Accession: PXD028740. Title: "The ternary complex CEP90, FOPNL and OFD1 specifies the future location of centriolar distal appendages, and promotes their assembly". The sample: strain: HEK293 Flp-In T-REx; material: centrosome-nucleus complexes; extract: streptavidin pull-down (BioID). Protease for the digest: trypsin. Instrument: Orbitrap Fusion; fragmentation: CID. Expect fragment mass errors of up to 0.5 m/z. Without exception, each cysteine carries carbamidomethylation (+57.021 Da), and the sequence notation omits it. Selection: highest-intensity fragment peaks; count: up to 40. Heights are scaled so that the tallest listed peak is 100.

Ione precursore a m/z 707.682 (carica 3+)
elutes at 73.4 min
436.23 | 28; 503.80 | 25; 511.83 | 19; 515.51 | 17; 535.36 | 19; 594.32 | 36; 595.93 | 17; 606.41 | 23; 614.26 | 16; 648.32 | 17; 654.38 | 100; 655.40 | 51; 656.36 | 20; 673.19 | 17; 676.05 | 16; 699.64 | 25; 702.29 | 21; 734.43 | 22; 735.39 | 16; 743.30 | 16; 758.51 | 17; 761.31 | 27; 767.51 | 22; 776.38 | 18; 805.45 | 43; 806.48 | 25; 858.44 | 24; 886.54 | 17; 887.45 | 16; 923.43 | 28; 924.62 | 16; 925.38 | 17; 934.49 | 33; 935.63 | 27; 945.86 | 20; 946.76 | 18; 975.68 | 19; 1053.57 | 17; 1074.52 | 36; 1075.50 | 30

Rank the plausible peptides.
1) KWEAVDESELEAQAVTTSK, probability 0.99

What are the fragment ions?
805.45 y8 | 1074.52 b9 | 594.32 b10++ | 934.49 y9 | 1075.50 b9 isotope | 436.23 y4 | 806.48 y8 isotope | 858.44 b7 | 606.41 y6 | 734.43 y7 | 535.36 y5 | 758.51 b13++

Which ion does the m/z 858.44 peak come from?
Ion: b7. m/z: 858.44. Corresponds to the first 7 residues (KWEAVDE), charge 1+.

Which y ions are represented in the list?
y4, y5, y6, y7, y8 and y9.